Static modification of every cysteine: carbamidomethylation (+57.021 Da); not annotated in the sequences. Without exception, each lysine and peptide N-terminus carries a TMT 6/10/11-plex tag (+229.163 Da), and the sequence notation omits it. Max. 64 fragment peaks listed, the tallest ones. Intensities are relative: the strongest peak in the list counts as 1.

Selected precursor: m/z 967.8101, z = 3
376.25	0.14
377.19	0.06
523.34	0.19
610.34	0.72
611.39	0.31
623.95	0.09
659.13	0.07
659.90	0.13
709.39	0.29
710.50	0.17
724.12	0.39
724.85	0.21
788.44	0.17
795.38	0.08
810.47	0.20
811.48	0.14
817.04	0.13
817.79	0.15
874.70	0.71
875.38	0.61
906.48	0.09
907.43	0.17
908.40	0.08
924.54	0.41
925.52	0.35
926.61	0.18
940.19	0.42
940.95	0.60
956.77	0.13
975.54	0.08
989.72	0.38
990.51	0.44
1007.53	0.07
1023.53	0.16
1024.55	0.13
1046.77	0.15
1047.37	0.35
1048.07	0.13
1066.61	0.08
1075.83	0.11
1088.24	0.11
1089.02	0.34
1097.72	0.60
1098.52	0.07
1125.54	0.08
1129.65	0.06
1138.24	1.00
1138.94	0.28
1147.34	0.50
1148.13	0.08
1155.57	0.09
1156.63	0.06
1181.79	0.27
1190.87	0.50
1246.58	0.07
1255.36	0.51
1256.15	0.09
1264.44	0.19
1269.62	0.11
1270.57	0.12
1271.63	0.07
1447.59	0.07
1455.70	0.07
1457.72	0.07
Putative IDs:
1. GSEHLNSYEAEWDMVNTVSFK - 99%
PTMs: only the fixed ones | Formula: C123[13C]8H195N29[15N]2O41S | Matched intensity: 39% | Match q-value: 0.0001 | Species: Homo sapiens | Measured neutral mass: 2900.408 Da | Order taken from the database: G1-S2, E3-E9
Fragment ions:
  376.25 y1
  523.34 y2
  610.34 y3
  611.39 y3 isotope
  623.95 b9++
  659.13 b10++
  709.39 y4
  710.50 y4 isotope
  724.12 b11++
  810.47 y5
  817.04 b12++
  874.70 b13++
  906.48 y6-H2O
  907.43 y6-NH3
  908.40 y6-NH3 isotope
  924.54 y6
  940.19 b14++
  989.72 b15++
  1023.53 y7
  1024.55 y7 isotope
  1046.77 b16++
  1246.58 b9
  1264.44 y19++
  1269.62 y9
  1455.70 y10

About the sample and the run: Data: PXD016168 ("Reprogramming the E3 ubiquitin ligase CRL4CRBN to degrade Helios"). Source species: Homo sapiens. Conditions of this sample: run type: fraction series; strain: Jurkat; material: cells; health: T-cell acute lymphoblastic leukemia cell line; time: 4 hours; tmt channels: vehicle (DMSO) x3, ALV1 1 µM, ALV2 1 µM; fraction: 6. Proteolysis: trypsin. Tandem mass spectra were obtained on Orbitrap Fusion Lumos by means of CID fragmentation. Fragments were measured at unit resolution, so match them within 0.5 m/z.